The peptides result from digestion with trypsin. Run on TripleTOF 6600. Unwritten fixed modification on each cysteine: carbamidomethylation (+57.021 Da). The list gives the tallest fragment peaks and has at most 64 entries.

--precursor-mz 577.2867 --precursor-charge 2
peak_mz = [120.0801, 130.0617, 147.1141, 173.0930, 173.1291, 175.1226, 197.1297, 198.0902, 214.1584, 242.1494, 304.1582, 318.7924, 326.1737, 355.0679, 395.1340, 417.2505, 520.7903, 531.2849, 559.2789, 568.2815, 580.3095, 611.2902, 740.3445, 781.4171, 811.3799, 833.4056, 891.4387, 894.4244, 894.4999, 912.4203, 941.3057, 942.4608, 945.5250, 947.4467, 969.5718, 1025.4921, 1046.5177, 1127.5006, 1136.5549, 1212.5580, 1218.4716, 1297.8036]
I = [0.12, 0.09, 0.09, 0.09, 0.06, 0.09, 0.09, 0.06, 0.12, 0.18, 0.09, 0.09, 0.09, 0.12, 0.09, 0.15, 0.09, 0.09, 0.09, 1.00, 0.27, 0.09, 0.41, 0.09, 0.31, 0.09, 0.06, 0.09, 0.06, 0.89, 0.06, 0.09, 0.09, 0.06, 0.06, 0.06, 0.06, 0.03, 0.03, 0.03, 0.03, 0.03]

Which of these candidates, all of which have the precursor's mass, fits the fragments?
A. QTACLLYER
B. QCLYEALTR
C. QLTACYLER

Selected: C, QLTACYLER. A count of matched b and y ions gives 3 for A, 1 for B and 8 for C.

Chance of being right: 99%
Peak identities: 173.0930 internal TA | 214.1584 a2 | 242.1494 b2 | 304.1582 y2 | 326.1737 b3-NH3 | 417.2505 y3 | 568.2815 precursor-H2O²⁺ | 580.3095 y4 | 740.3445 y5 | 811.3799 y6 | 894.4244 y7-H2O | 912.4203 y7 | 1025.4921 y8